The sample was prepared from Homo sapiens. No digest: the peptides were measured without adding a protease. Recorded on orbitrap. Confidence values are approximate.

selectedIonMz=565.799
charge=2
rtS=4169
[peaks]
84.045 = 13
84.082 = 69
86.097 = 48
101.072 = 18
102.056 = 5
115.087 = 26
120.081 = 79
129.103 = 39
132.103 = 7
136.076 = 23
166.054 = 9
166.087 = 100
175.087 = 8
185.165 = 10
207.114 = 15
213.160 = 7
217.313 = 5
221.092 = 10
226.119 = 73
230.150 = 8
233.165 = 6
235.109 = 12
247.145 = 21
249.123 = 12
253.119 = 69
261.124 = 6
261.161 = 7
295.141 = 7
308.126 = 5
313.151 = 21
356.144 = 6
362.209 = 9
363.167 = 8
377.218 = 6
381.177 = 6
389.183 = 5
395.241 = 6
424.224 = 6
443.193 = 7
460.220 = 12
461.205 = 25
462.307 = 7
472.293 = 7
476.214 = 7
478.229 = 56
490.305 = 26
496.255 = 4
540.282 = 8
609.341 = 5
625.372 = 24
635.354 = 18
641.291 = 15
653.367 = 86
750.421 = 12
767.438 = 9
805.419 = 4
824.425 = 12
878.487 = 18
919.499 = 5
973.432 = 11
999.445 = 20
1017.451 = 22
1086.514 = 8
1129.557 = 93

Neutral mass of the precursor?
Subtract 1.00728 from the m/z and multiply the result by 2: 1129.583 Da.

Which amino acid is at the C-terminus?
Phenylalanine (F).

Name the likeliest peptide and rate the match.
1. KTFIYPQSF - 99%

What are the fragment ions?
{"y(1)": 166.087, "y(2)": 253.119, "y(3)": 381.177, "y(4)": 478.229, "y(5)": 641.291, "b(2)": 230.150, "b(3)": 377.218, "b(4)": 490.305, "b(5)": 653.367, "b(6)": 750.421, "b(7)": 878.487, "y(2)-H2O": 235.109, "y(3)-H2O": 363.167, "y(4)-H2O": 460.220, "y(4)-NH3": 461.205, "b(4)-H2O": 472.293, "b(5)-H2O": 635.354, "a(4)": 462.307, "a(5)": 625.372, "int(PQ)": 226.119, "int(FI-CO)": 233.165, "int(TF)": 249.123, "int(YP)": 261.124, "int(FI)": 261.161, "int(PQS-H2O)": 295.141, "int(PQS)": 313.151, "int(TFI)": 362.209, "int(YPQ)": 389.183, "int(FIY)": 424.224, "int(YPQS)": 476.214, "Imm-Q-NH3": 84.045, "Imm-K-NH3": 84.082, "Imm-L/I": 86.097, "Imm-Q": 101.072, "Imm-F": 120.081, "Imm-Y": 136.076}

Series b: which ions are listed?
b2, b3, b4, b5, b6 and b7.

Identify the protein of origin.
Zinc finger protein 555 (ZNF555, Q8NEP9), residues 375 to 383.

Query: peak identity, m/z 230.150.
The ion b(2) accounts for m/z 230.150: the first 2 residues (KT), charge 1+.

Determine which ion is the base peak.
What appears at m/z 166.087 is y(1), namely the last residue (F), charge 1+.